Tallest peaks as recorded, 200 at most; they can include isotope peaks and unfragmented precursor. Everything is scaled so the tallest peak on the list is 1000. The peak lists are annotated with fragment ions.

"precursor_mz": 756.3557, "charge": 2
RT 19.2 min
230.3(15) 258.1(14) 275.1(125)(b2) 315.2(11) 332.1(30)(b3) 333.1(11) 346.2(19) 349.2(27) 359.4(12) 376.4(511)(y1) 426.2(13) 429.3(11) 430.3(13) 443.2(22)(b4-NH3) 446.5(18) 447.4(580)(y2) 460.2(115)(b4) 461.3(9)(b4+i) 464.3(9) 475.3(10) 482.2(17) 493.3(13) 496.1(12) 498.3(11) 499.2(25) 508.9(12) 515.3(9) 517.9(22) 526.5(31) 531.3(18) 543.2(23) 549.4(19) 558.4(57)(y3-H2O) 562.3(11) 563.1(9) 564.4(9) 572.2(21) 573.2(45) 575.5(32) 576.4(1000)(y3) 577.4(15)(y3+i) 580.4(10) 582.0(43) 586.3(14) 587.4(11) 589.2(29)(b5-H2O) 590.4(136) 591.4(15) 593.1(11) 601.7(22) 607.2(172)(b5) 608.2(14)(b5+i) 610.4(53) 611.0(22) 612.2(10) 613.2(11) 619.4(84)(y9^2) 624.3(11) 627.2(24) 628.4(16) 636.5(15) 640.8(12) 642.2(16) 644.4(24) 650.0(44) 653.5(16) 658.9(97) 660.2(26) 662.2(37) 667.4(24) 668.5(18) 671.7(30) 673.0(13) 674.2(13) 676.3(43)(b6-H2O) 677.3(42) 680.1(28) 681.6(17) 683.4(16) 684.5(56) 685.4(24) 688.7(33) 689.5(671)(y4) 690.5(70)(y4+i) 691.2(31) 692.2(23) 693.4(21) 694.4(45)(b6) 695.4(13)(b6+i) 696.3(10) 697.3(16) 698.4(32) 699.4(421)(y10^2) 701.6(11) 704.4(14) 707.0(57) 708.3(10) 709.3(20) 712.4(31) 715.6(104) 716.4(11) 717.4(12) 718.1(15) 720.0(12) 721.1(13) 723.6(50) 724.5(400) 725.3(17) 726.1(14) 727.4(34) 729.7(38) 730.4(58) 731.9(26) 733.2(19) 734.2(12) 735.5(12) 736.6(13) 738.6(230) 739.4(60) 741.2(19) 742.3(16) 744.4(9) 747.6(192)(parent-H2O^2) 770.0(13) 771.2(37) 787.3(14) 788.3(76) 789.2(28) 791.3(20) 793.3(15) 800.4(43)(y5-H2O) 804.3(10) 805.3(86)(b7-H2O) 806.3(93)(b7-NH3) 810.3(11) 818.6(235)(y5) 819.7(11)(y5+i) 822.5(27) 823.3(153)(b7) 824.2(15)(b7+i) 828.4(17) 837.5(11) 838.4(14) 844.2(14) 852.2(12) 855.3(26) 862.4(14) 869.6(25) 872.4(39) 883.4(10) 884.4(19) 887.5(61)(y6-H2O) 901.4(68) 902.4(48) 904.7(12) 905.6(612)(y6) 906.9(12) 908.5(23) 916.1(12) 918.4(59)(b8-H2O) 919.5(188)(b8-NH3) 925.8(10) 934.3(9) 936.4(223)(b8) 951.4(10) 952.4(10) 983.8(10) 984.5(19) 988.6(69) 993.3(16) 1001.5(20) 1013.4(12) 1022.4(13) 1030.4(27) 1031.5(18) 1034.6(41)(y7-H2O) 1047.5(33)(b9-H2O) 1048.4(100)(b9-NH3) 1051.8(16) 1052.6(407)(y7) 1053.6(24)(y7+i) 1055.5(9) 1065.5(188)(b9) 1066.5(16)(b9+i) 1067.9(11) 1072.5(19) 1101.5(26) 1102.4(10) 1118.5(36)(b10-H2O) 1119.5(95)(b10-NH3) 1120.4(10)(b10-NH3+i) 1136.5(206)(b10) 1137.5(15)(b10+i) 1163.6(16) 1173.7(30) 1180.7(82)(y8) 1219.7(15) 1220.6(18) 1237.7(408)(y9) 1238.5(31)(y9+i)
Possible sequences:
1. NC(cam)GQM(ox)SEIEAK(tmt): secure
Modifications: carbamidomethylation on C2, oxidation on M5 and a TMT 6/10/11-plex tag on K11
Formula: C57[13C]4H103N16[15N]O23S2
Calculated mass: 1510.6959 Da
Share of listed intensity explained: 66%
From protein: Talin-1 (TLN1, Q9Y490)
Position in protein: 285-295
Protein's organism: Homo sapiens
Order not shown by the fragments: none

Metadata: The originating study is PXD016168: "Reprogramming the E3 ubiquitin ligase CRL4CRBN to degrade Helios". In terms of species, the sample is from Homo sapiens. The sample was digested using trypsin. The fragmentation method was CID, and the measurements were made on Orbitrap Fusion Lumos. Fragment masses are of low resolution, good to about 0.5 m/z.